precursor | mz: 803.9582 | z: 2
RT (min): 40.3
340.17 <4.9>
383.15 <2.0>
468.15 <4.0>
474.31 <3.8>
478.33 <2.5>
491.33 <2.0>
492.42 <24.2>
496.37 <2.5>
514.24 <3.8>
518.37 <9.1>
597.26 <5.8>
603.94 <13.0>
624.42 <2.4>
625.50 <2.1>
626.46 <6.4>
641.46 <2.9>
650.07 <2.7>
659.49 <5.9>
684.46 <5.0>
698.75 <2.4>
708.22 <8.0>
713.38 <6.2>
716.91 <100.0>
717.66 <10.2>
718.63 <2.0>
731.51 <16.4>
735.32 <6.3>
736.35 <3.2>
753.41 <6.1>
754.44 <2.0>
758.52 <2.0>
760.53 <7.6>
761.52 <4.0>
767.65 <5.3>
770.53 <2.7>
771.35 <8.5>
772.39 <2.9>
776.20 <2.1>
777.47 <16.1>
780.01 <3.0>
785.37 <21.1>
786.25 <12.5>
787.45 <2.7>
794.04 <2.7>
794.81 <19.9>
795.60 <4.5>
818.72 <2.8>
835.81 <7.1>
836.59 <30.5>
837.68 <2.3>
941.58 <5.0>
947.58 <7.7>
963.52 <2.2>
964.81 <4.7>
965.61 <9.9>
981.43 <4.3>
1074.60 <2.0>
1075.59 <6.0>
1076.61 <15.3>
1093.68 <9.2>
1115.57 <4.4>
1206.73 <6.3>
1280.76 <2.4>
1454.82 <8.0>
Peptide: SSPEIQEPIK[+6.0201]PLEK[+6.0201] (0.99)
Modified residues: a heavy SILAC label on K10 and a heavy SILAC label on K14
Intensity explained: 61%
Backbone bonds with an ion: 9 of 13
Protein: RAB11-binding protein RELCH (Relch, Q148V7)
Protein positions: 243-256
Order not shown by the fragments: P3-E4, P8-I9, P11-E13
Interpreted peaks:
492.42 y4
626.46 y5 +K[+6.0201]
836.59 y7 +PI
965.61 y8 +E
1093.68 y9 +Q
1206.73 y10 +I
603.94 y10^2
716.91 y12^2 +PE
760.53 y13^2 +S
514.24 b5
771.35 b7 +QE
981.43 b9 +PI
1115.57 b10 +K[+6.0201]
1454.82 b13 +PLE
947.58 y8-H2O
1075.59 y9-H2O
1076.61 y9-NH3
708.22 y12-H2O^2
383.15 b4-H2O
496.37 b5-H2O
624.42 b6-H2O
753.41 b7-H2O
963.52 b9-H2O
794.81 parent-H2O^2
772.39 b7 13C
837.68 y7 13C

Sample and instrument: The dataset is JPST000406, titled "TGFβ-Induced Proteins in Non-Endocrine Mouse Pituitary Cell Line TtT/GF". Sample organism: Mus musculus. Sample details: strain: TtT/GF; material: cultured cells; silac mix: vehicle (light) and SB431542 TGFβ receptor I inhibitor (heavy); fraction: fraction 5. Protein digestion was performed with trypsin. Data acquired on LTQ Orbitrap. Expect fragment mass errors of up to 0.5 m/z.